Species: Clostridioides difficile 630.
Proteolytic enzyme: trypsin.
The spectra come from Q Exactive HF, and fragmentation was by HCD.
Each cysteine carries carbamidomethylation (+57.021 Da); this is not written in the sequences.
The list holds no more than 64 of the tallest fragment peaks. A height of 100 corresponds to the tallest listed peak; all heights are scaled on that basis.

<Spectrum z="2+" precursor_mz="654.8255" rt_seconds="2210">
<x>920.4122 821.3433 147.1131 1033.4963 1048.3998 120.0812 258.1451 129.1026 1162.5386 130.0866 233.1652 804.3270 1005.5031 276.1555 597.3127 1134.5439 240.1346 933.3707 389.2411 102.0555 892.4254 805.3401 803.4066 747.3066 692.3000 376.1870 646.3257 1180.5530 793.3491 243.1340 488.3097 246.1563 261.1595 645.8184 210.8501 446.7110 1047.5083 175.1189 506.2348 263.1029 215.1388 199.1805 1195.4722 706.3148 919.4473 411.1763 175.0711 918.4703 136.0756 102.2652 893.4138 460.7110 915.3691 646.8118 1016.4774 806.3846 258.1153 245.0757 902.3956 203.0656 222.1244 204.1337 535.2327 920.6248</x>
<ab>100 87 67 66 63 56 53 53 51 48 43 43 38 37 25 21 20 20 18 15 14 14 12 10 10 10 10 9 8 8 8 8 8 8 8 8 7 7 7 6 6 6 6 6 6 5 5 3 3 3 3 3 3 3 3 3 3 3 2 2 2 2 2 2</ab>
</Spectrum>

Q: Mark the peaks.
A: 102.0555 = imm E, 120.0812 = imm F, 129.1026 = y1-H2O, 130.0866 = y1-NH3, 147.1131 = y1, 175.0711 = a2, 203.0656 = b2, 215.1388 = internal LE-CO, 243.1340 = internal LE, 258.1451 = y2-H2O, 276.1555 = y2, 389.2411 = y3, 411.1763 = b7++, 460.7110 = b8++, 488.3097 = y4, 506.2348 = b4, 597.3127 = y10++, 645.8184 = precursor-H2O++, 646.3257 = precursor-H2O++ isotope, 692.3000 = b6, 793.3491 = a7, 821.3433 = b7, 902.3956 = b8-H2O, 920.4122 = b8, 1005.5031 = a9, 1016.4774 = b9-NH3, 1033.4963 = b9, 1134.5439 = a10, 1162.5386 = b10

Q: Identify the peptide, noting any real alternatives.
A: DSFRGEEVLEK
Probability correct: 99%
Other candidates: none found

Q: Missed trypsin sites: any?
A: Yes: after R4 (1 in all).

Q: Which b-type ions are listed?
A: b2, b4, b6, b7, b8, b9 and b10.

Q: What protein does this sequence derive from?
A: Thioredoxin reductase (trxB2, Q185Q5), residues 173 to 183.

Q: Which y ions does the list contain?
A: y1, y2, y3, y4 and y10.